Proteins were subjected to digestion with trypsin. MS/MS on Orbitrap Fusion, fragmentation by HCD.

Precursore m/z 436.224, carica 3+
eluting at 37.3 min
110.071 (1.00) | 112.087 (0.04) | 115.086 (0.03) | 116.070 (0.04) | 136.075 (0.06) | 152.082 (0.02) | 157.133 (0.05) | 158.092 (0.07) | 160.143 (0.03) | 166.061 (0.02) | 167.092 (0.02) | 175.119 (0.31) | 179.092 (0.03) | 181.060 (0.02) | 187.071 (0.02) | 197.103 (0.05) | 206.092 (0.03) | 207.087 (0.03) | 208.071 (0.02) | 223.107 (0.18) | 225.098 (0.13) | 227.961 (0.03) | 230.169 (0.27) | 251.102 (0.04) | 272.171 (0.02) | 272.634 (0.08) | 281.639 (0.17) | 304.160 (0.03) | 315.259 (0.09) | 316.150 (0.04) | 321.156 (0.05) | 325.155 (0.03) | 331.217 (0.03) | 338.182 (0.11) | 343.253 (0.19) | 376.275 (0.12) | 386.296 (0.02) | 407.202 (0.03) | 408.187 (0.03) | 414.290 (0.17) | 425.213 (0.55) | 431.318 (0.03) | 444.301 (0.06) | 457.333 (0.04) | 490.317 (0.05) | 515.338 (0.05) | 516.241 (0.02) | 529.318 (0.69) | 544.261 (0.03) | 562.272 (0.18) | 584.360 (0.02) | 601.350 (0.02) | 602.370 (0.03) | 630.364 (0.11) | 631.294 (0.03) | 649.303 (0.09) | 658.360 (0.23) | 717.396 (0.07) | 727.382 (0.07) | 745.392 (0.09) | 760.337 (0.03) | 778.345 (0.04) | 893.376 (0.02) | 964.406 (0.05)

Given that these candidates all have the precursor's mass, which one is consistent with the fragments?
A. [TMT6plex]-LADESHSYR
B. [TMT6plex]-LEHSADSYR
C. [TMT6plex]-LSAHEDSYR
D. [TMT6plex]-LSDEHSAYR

Option A. Count of matched b and y ions: 15 for A, 5 for B, 5 for C and 4 for D.

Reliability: firm
Identified fragments:
immonium H 110.071
immonium R-NH3 112.087
immonium Y 136.075
y1-NH3 158.092
y1 175.119
AD internal 187.071
SH-CO internal 197.103
SH-H2O internal 207.087
SY-CO internal 223.107
SH internal 225.098
whole tag 230.169
SY internal 251.102
y4-H2O^2+ 272.634
y4^2+ 281.639
a1 315.259
y5-H2O^2+ 316.150
y2-NH3 321.156
y5^2+ 325.155
y2 338.182
b1 343.253
a2 386.296
y3-H2O 407.202
y3-NH3 408.187
b2 414.290
y3 425.213
b3 529.318
y4-H2O 544.261
y4 562.272
a4 630.364
y5-H2O 631.294
y5 649.303
b4 658.360
a5 717.396
b5-H2O 727.382
b5 745.392
y6-H2O 760.337
y6 778.345
y7 893.376
y8 964.406